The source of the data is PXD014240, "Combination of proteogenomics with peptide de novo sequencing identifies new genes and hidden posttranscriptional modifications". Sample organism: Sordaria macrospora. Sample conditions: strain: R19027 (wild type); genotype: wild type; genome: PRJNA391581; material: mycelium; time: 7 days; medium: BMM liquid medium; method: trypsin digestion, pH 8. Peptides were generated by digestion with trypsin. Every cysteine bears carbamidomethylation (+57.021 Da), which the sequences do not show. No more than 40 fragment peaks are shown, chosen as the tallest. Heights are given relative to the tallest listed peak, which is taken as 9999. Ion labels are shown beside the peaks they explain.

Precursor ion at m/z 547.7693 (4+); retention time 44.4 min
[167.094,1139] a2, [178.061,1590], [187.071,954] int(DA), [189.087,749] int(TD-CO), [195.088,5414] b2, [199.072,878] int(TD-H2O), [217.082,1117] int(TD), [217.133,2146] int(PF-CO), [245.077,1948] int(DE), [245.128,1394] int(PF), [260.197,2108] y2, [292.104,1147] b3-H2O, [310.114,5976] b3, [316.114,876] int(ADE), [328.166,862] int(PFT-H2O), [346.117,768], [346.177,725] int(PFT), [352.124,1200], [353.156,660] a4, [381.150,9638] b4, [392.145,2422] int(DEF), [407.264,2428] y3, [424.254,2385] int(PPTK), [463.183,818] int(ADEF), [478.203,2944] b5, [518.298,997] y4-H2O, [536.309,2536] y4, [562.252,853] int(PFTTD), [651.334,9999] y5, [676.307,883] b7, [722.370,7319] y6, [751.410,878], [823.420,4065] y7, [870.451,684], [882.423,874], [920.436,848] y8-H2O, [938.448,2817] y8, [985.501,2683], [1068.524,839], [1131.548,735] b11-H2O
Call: GHDAPPTKPFTTDTADEFLK (firm)
Intensity explained: 89%; Cleavages seen: 12 of 19; Source protein: Syntaxin ufe1 (SMACR_01186, A0A8S8ZQM7); Protein positions: 14-33; Taxon: Sordaria macrospora; Precursor neutral mass: 2187.048 Da